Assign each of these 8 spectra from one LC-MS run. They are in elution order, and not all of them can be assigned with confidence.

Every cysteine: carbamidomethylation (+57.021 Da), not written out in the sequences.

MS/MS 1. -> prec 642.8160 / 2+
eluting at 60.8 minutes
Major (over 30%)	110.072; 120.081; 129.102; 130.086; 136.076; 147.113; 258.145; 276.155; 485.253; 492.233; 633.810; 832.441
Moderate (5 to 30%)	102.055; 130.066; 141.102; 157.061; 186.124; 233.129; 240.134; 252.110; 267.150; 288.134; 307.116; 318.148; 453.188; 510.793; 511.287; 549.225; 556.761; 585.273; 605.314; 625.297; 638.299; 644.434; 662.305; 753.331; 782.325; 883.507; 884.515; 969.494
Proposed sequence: EWHNLISEEK (99%)
Observed mass: 1283.617 Da
Assignments:
147.113	y1
276.155	y2
492.233	y4
605.314	y5
832.441	y7
969.494	y8
485.253	y8²⁺
453.188	b3
129.102	y1-H2O
130.086	y1-NH3
258.145	y2-H2O
549.225	b4-H2O
662.305	b5-H2O
102.055	a1
288.134	a2
633.810	prec-H2O²⁺
252.110	int HN
110.072	H immonium

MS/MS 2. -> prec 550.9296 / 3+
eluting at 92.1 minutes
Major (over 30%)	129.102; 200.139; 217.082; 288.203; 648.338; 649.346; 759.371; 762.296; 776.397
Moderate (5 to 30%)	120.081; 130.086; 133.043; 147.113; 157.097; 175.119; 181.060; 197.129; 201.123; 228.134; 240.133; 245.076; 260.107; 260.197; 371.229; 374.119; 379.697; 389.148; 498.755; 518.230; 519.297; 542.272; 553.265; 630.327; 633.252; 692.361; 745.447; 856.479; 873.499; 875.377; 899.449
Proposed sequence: DEEKMEIQEMQLK (50%); DEEKMELQEMQLK (50%)
The I/L forms fit the peaks equally well.
Observed mass: 1649.767 Da
Assignments (top candidate):
147.113	y1
260.197	y2
519.297	y4
648.338	y5
776.397	y6
245.076	b2
374.119	b3
633.252	b5
762.296	b6
875.377	b7
129.102	y1-H2O
130.086	y1-NH3
371.229	y3-NH3
630.327	y5-H2O
759.371	y6-NH3
379.697	y6-H2O²⁺
217.082	a2
260.107	int MQ
389.148	int QEM
518.230	int EEKM

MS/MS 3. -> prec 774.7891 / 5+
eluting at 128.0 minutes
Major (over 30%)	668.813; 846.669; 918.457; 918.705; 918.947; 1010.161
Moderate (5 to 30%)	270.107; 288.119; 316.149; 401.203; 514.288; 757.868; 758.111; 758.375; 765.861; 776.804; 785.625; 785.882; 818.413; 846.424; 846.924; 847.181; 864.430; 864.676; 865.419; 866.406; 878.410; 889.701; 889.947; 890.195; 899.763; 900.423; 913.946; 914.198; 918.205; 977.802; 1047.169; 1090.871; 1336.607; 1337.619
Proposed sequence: SLDTALLQPHVVAQSSQEVHHAHCLHQAFCALHK (60%)
Observed mass: 3868.909 Da
Assignments:
846.424	y7
865.419	y14²⁺
977.802	y25³⁺
1010.161	y26³⁺
316.149	b3
758.375	y6-NH3

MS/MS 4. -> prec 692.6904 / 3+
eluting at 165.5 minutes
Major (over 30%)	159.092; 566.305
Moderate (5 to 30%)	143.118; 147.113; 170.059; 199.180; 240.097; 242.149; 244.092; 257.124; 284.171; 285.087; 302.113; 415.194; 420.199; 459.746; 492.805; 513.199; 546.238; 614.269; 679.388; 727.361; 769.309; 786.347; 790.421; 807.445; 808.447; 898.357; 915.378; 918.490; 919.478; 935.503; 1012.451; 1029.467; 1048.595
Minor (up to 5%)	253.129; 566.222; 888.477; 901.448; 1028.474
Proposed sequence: WDLDQQELIQQIPNAHK (99%)
Observed mass: 2075.049 Da
Assignments:
147.113	y1
284.171	y2
566.305	y5
679.388	y6
807.445	y7
935.503	y8
1048.595	y9
302.113	b2
415.194	b3
786.347	b6
915.378	b7
1028.474	b8
790.421	y7-NH3
459.746	y8-NH3²⁺
769.309	b6-NH3
898.357	b7-NH3
242.149	int IQ
244.092	int DQ
257.124	int QQ
420.199	int PNAH
159.092	W immonium
808.447	y7 iso1

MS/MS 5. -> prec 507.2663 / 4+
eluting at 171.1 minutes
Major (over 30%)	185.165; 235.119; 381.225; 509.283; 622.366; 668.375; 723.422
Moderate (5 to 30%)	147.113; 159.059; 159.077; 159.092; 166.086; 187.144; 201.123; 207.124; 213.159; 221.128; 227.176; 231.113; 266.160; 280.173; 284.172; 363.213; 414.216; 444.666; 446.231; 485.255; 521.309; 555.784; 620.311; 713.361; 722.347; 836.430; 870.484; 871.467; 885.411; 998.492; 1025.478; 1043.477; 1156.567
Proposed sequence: GTYIHALDN[+0.9840]GLFTLGAPHK (99%)
Observed mass: 2025.036 Da
Assignments:
147.113	y1
284.172	y2
381.225	y3
509.283	y5
622.366	y6
723.422	y7
870.484	y8
159.077	b2
1043.477	b10
1156.567	b11
266.160	y2-H2O
363.213	y3-H2O
1025.478	b10-H2O
207.124	int PH-CO
235.119	int PH
414.216	int YIH
485.255	int YIHA

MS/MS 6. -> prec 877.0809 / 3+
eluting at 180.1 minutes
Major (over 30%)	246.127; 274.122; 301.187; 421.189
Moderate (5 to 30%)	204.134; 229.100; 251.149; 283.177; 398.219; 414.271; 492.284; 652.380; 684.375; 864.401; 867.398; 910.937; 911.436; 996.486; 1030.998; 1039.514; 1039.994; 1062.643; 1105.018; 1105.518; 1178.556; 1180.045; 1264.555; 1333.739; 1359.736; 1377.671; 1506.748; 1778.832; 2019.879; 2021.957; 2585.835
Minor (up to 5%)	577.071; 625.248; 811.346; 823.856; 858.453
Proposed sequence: CLFMSGLSEVQLNHMDDHTLPGK (90%)
Observed mass: 2628.221 Da
Assignments:
204.134	y2
301.187	y3
414.271	y4
652.380	y6
1264.555	y11
1377.671	y12
910.937	y16²⁺
1039.514	y19²⁺
1105.018	y20²⁺
1178.556	y21²⁺
274.122	b2
421.189	b3
283.177	y3-H2O
1030.998	y19-NH3²⁺
246.127	a2
1105.518	y20²⁺ iso1

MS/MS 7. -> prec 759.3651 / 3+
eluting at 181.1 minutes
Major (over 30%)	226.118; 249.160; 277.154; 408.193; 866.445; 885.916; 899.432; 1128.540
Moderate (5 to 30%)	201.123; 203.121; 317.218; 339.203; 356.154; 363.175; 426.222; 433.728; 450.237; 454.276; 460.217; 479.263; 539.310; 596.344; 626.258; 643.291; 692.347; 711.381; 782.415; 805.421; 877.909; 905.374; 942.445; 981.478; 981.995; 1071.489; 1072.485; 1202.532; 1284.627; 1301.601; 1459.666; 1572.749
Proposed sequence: TGVGYPQLSAVMECADAAHGLK as its M+1 isotope (90%)
Observed mass: 2275.073 Da (M+1 peak)
Assignments:
317.218	y3
454.276	y4
596.344	y6
711.381	y7
782.415	y8
942.445	y9
1071.489	y10
1202.532	y11
1301.601	y12
1459.666	y14
1572.749	y15
899.432	y17²⁺
460.217	b5-H2O
339.203	int PQL
1072.485	y10 iso1

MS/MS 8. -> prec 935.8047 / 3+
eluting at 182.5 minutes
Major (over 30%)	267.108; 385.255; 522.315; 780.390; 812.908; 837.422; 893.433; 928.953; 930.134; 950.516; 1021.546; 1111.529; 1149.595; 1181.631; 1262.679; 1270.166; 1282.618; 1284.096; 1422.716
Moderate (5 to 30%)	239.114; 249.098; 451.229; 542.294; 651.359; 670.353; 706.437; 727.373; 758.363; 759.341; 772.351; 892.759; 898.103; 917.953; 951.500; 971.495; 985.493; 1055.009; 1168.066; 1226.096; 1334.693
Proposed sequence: IKDNINCLFQHCIQALGEEHPIR (99%)
Observed mass: 2804.392 Da
Assignments:
385.255	y3
522.315	y4
651.359	y5
780.390	y6
837.422	y7
950.516	y8
1021.546	y9
1149.595	y10
1262.679	y11
1422.716	y12
917.953	y15²⁺
1111.529	y18²⁺
1168.066	y19²⁺
1282.618	y21²⁺
898.103	y22³⁺
971.495	b8
772.351	b12²⁺
930.134	prec-NH3³⁺
239.114	int EH-CO
249.098	int EH-H2O
267.108	int EH

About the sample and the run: Sample from Homo sapiens. Sample details: material: peripheral blood mononuclear cell nuclear extract; treatment: none (nuclear proteome); extract: nuclear extract, FASP digest; method: label-free, SAX fractionation; fraction: SAX pH 5. The enzyme used for digestion was trypsin. For these spectra the fragmentation method was HCD.